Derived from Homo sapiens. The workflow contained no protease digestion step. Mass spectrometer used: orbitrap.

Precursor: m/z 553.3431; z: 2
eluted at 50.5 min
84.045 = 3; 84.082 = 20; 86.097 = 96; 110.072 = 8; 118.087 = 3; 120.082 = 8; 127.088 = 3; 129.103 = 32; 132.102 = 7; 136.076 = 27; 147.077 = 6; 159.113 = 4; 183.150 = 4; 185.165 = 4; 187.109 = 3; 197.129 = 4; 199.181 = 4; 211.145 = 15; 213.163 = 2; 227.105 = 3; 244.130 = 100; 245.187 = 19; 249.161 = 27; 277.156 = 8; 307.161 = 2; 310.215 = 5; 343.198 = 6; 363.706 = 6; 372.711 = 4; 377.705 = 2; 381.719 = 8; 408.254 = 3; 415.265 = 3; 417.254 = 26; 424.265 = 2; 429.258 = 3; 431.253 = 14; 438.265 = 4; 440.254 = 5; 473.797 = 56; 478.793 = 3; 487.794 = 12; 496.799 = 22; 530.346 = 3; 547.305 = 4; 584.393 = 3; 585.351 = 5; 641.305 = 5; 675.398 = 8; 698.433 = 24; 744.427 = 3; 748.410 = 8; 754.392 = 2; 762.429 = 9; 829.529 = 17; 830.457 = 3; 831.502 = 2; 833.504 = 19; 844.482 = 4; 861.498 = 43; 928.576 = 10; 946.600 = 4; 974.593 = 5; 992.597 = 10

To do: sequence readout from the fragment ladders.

The precursor's neutral mass is 1104.672 Da, given m/z 553.3431 and charge 2+.

Take water plus a proton (19.018) as the start and read the y series from the C-terminus:
y1 132.102: +113.084 = L/I
y2 245.187: +113.085 = L/I
y 829.529: +584.342 = a gap (residues unknown)
y 992.597: +163.068 = Y
How far from the last y ion to MH+? 113.08 = L/I

b ladder from the N-terminus, baseline proton = 1.007:
b2 277.156: +276.149 = tentatively L/I + Y, order unknown
b4 547.305: +270.149 = tentatively N + R, order unknown
b5 675.398: +128.093 = K
b6 762.429: +87.031 = S
b7 861.498: +99.069 = V
b8 974.593: +113.095 = L/I
Difference between MH+ less water and the last b ion: 113.08 = L/I

Combined: LY{270.149}KSVLL. These steps give only the mass of each gap. Each L may be isoleucine.

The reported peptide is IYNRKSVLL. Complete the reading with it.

The gap of 270.149 is NR, calculated 270.144.
The whole peptide comes to 1104.666 Da, against 1104.672 measured.

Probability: 99%
Identified fragments:
- 132.102: y1+
- 245.187: y2+
- 829.529: y7+
- 415.265: y7++
- 992.597: y8+
- 496.799: y8++
- 277.156: b2+
- 547.305: b4+
- 675.398: b5+
- 762.429: b6+
- 381.719: b6++
- 861.498: b7+
- 431.253: b7++
- 974.593: b8+
- 487.794: b8++
- 744.427: b6-H2O+
- 372.711: b6-H2O++
- 478.793: b8-H2O++
- 249.161: a2+
- 833.504: a7+
- 159.113: internal SV-CO
- 185.165: internal VL-CO
- 187.109: internal SV
- 213.163: internal VL
- 84.082: immonium K-NH3
- 86.097: immonium L/I
- 136.076: immonium Y